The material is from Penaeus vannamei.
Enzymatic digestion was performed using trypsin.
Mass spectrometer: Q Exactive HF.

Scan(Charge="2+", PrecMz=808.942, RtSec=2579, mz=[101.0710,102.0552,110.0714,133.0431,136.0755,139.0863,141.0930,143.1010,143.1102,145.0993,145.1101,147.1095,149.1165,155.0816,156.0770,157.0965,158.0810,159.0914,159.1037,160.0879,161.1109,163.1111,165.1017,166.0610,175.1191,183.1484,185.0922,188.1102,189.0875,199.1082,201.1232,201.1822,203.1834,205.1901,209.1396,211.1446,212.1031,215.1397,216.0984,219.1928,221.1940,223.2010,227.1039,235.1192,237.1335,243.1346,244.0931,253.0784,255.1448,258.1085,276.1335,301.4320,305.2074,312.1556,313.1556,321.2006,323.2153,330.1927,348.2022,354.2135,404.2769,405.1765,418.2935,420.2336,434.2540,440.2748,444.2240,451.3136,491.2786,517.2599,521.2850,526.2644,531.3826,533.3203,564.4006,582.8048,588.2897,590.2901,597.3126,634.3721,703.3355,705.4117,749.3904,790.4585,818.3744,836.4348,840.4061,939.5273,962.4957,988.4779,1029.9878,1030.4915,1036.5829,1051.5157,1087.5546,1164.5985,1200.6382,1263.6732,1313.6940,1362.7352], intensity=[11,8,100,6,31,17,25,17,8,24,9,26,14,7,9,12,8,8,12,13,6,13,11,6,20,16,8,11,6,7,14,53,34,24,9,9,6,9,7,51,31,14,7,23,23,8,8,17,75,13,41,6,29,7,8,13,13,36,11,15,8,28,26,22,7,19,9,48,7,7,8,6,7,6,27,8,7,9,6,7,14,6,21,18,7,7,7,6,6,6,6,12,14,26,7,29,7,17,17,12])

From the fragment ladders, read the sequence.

The precursor ion at m/z 808.942 carries charge 2+, so its neutral mass is 1615.869 Da.

The b-ion series, read from the N-terminus, with a start of 1.007 (one proton):
b1 420.2336: +419.2263 = D with the terminal +304.21
b2 521.2850: +101.0514 = T
b3 634.3721: +113.0871 = L/I
b4 749.3904: +115.0183 = D
b5 836.4348: +87.0444 = S
b7 1051.5157: +215.0809 = a gap that could be N + T, or Q + S
b8 1164.5985: +113.0828 = L/I
b9 1263.6732: +99.0747 = V
b10 1362.7352: +99.0620 = V
Mass difference, last b ion to MH+ minus H2O: 236.13 = a gap that could be H + V

These steps get as far as (itraq8)-DTLDS(215.0809 Da)LVV(236.13 Da), leaving the gaps open. Each L may be isoleucine.

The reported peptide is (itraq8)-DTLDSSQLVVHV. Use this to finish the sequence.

215.0809: SQ, 215.091 by calculation
236.13: HV, 236.127 by calculation
Peptide mass: 1615.872 Da (calculated).

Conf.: 99%
Peaks accounted for:
  255.1448 y2
  354.2135 y3
  420.2336 b1
  521.2850 b2
  634.3721 b3
  749.3904 b4
  836.4348 b5
  1051.5157 b7
  1164.5985 b8
  1263.6732 b9
  1362.7352 b10
  237.1335 y2-H2O
  101.0710 immonium Q
  110.0714 immonium H